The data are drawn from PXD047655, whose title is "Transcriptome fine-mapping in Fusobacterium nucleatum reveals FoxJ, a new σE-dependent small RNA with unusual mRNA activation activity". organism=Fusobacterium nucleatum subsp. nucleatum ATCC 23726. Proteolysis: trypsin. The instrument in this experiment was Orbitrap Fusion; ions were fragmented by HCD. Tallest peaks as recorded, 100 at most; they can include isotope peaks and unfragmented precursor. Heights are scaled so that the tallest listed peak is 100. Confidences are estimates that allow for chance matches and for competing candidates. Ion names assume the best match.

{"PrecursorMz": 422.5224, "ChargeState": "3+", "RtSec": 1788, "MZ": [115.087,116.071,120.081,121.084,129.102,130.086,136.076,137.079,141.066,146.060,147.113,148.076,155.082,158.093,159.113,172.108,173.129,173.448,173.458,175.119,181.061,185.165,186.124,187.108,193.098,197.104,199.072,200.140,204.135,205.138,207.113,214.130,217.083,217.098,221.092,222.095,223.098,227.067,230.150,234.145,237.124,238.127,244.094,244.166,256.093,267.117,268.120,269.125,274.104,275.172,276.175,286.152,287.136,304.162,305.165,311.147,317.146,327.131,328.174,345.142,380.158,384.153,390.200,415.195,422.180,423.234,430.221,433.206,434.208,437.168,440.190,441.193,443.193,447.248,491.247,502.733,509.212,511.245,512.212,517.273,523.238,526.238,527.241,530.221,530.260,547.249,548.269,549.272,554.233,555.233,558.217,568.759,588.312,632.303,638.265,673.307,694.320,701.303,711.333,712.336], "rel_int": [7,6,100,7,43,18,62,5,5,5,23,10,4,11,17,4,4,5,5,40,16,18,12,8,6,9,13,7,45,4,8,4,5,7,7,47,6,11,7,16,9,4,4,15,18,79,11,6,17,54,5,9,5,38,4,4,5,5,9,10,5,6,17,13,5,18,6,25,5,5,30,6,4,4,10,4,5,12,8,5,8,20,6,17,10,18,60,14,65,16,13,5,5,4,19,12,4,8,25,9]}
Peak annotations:
175.119  y1
304.162  y2
433.206  y3
547.249  y4
694.320  y5
511.245  y8++
568.759  y9++
158.093  y1-NH3
286.152  y2-H2O
287.136  y2-NH3
415.195  y3-H2O
530.221  y4-NH3
502.733  y8-NH3++
227.067  b2-H2O
440.190  b4-H2O
221.092  b4-NH3++
554.233  b5-H2O
701.303  b6-H2O
217.083  a2
274.104  a3
328.174  internal GRN
120.081  immonium F
121.084  immonium F isotope
305.165  y2 isotope
434.208  y3 isotope
441.193  b4-H2O isotope
555.233  b5-H2O isotope
Leading candidate: EDGRNFNEER - 99%
Precursor mass error: +1.7 ppm; Matched intensity: 33%; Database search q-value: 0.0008; Protein: Multifunctional fusion protein (rph, D5RCS6); Protein positions: 4-13; Protein's organism: Fusobacterium nucleatum; Precursor neutral mass: 1264.545 Da